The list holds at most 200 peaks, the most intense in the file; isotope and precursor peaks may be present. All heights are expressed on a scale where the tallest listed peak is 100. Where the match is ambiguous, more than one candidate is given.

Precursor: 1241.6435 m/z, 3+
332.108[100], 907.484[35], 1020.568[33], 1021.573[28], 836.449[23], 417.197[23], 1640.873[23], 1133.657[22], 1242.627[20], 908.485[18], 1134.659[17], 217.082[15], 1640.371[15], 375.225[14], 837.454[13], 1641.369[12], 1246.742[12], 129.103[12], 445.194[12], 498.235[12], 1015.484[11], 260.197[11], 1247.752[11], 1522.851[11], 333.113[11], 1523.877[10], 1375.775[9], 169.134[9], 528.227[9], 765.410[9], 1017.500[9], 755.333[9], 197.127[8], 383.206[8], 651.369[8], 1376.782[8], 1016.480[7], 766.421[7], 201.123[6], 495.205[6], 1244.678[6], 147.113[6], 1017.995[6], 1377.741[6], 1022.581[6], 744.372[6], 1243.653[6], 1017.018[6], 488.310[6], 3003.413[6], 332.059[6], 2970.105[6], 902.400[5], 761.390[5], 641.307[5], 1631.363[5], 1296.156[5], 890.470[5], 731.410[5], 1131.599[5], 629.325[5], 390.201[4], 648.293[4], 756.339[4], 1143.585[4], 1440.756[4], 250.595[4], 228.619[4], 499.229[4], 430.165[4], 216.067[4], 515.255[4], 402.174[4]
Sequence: TDDIPVWDQEFLKVDQGTLFELILAANYLDIK
How sure: 99%
Also possible: none close
Calculated mass: 3721.9131 Da
Precursor mass error: -1.2 ppm
Bonds covered: 17 of 31
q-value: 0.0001
From protein: S-phase kinase-associated protein 1 (SKP1, P63208)
Protein positions: 82-113
Taxon: Homo sapiens
Peak identities: 332.108 b3 | 907.484 y8 | 1020.568 y9 | 1021.573 y9 13C | 836.449 y7 | 417.197 a4 | 1133.657 y10 | 908.485 y8 13C | 1134.659 y10 13C | 217.082 b2 | 375.225 y3 | 837.454 y7 13C | 1246.742 y11 | 129.103 y1-H2O | 445.194 b4 | 498.235 internal PVWD | 260.197 y2 | 1247.752 y11 13C | 1522.851 y13 | 333.113 b3 13C | 1375.775 y12 | 169.134 internal PV-CO | 765.410 y6 | 755.333 internal PVWDQE | 197.127 internal PV | 383.206 y6^2 | 651.369 y5 | 1376.782 y12 13C | 147.113 y1 | 1022.581 y9 13C2 | 488.310 y4 | 641.307 b6 | 1631.363 y28-NH3^2 | 890.470 y8-NH3 | 390.201 internal EFL | 756.339 internal PVWDQE 13C

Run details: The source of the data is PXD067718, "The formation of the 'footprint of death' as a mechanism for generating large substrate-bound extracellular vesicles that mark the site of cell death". Taxonomy: Homo sapiens. Sample conditions: strain: A431; treatment: BH3-mimetic cocktail (ABT-737 plus S63845); dose: 2.5 µM ABT-737, 0.5 µM S63845. Peptides were generated by digestion with trypsin. Mass spectrometer: Orbitrap Eclipse. Fragmentation method: HCD.